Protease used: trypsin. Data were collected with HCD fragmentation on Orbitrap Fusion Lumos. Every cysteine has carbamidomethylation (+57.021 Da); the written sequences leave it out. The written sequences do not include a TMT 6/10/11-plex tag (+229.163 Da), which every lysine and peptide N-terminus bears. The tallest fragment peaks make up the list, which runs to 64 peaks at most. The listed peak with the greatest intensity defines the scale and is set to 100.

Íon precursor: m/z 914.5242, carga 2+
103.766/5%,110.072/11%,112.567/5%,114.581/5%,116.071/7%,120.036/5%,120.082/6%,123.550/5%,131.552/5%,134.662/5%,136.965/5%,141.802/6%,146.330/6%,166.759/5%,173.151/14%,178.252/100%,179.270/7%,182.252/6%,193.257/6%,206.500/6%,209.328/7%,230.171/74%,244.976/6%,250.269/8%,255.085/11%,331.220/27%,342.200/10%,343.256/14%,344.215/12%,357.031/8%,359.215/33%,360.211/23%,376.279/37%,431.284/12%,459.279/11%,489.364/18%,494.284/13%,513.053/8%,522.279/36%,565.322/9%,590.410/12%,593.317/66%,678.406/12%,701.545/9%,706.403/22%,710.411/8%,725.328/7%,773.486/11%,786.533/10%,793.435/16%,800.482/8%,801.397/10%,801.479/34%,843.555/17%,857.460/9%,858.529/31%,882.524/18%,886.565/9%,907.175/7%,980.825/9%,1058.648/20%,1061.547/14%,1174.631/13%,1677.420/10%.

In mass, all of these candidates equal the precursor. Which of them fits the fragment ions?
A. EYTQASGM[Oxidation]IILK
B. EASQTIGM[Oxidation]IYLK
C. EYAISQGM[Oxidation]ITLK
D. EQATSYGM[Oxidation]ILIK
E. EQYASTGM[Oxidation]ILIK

C fits best.

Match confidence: 99%
Peaks accounted for:
376.279  y1
489.364  y2
590.410  y3
359.215  b1
522.279  b2
593.317  b3
706.403  b4
793.435  b5
786.533  y5-CH4SO
843.555  y6-CH4SO
1058.648  y8-CH4SO
1061.547  b8-CH4SO
1174.631  b9-CH4SO
331.220  a1
494.284  a2
565.322  a3
678.406  a4
882.524  p-CH4SO++
230.171  cleaved tag